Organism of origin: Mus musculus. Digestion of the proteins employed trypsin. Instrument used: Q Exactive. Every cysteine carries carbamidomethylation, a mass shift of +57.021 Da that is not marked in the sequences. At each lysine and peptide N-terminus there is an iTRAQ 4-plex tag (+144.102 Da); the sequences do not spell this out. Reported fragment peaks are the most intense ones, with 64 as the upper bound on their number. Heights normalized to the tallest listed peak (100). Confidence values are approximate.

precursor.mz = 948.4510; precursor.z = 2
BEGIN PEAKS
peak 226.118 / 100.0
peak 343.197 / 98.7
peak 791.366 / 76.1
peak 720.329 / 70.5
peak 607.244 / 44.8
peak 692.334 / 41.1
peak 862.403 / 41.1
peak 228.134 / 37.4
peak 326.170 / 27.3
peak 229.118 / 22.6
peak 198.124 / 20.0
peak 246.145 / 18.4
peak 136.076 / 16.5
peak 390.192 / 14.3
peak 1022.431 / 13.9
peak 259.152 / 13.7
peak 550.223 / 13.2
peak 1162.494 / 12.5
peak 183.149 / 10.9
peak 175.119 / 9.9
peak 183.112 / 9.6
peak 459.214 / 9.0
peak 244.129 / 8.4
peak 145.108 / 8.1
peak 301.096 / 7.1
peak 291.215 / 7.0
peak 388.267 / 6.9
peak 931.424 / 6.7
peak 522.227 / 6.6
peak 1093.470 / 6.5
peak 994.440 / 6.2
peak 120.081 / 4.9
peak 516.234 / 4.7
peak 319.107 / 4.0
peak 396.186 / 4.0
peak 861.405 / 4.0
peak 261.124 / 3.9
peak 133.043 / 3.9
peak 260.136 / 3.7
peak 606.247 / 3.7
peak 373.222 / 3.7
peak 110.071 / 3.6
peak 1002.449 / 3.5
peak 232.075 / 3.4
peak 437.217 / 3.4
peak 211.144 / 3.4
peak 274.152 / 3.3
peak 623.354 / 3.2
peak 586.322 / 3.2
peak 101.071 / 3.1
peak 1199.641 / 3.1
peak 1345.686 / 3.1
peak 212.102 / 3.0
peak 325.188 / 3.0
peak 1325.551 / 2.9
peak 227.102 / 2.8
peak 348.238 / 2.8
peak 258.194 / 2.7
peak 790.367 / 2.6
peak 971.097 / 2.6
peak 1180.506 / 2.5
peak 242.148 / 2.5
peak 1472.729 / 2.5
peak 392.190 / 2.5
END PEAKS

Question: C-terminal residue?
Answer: Valine (V).

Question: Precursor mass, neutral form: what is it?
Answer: Multiplying (m/z − 1.00728) by 2 gives a neutral mass of 1894.887 Da.

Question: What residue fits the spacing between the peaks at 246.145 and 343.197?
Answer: Subtraction gives 97.052, which matches the residue mass of proline (P) (97.053).

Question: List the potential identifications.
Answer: NMCGLAACASYPIPQV
Estimated probability: 99%

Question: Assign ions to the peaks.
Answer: 101.071: imm. Q, 133.043: imm. C(cam), 136.076: imm. Y, 145.108: tag ion, 183.149: internal PI-CO, 198.124: internal PQ-CO, 211.144: internal PI, 226.118: internal PQ, 228.134: y2-H2O, 229.118: y2-NH3, 232.075: internal AC, 242.148: internal GLA, 246.145: y2, 259.152: b1, 261.124: internal YP, 301.096: internal CAS-H2O, 319.107: internal CAS, 325.188: y3-H2O, 326.170: y3-NH3, 343.197: y3, 390.192: b2, 522.227: a3, 550.223: b3, 607.244: b4, 692.334: a5, 720.329: b5, 791.366: b6, 862.403: b7, 994.440: a8, 1022.431: b8, 1093.470: b9, 1162.494: b10-H2O, 1180.506: b10, 1325.551: b11-H2O

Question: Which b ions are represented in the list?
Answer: b1, b2, b3, b4, b5, b6, b7, b8, b9 and b10.

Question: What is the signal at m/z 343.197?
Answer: mz=343.197; ion=y3; description=the last 3 residues (PQV), charge 1+

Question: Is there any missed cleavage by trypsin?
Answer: No missed cleavages.

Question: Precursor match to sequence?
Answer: Compared with the calculated m/z (948.4503), the error amounts to +0.7 ppm.